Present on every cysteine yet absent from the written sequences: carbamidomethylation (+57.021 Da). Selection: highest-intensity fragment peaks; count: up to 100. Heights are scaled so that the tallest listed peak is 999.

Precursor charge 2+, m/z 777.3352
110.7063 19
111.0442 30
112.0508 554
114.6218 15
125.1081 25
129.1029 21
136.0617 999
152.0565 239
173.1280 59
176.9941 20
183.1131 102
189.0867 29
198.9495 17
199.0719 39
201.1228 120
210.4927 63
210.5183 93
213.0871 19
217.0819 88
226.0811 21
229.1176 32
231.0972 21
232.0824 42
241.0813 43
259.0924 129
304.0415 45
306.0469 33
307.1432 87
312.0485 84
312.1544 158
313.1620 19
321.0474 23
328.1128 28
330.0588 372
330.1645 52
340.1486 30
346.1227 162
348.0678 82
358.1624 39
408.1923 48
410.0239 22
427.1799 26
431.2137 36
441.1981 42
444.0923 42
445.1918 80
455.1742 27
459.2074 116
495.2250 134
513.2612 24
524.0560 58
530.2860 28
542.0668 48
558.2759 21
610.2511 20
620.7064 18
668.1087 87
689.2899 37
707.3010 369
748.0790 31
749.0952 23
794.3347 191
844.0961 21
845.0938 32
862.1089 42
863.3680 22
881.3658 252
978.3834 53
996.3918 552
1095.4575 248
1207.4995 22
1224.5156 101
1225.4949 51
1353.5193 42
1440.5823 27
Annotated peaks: y1-18 129.1029 | a2 173.1280 | b2-18 183.1131 | int. ST 189.0867 | int. SE-18 199.0719 | b2 201.1228 | int. PD 213.0871 | int. SE 217.0819 | int. EV 229.1176 | int. EE-28 231.0972 | int. EE-18 241.0813 | int. EE 259.0924 | y2 307.1432 | b3-18 312.1544 | int. SEE-18 328.1128 | b3 330.1645 | int. EEV-18 340.1486 | int. SEE 346.1227 | int. EEV 358.1624 | y3 408.1923 | a4 431.2137 | b4-18 441.1981 | int. SEEV 445.1918 | b4 459.2074 | y4 495.2250 | b5 558.2759 | y5 610.2511 | y6-18 689.2899 | y6 707.3010 | y7 794.3347 | y8 881.3658 | y9-18 978.3834 | y9 996.3918 | y10 1095.4575 | y11 1224.5156 | y13 1440.5823
Likeliest peptide: LSEEVDSSPDSTCK (0.99)
Modified residues: only the fixed ones; Calculated mass: 1552.6563 Da; Matched intensity: 51%; Backbone bonds with an ion: 12 of 13; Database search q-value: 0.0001; Protein: Uncharacterized protein (TGME49_211030, A0A125YG59); Species: Toxoplasma gondii; Residues whose order the peaks leave open: C13-K14

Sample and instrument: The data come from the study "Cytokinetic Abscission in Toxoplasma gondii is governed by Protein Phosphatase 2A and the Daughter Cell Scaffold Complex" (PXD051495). Sample source (organism): Toxoplasma gondii. Digested with trypsin. Instrument of acquisition: Q Exactive HF.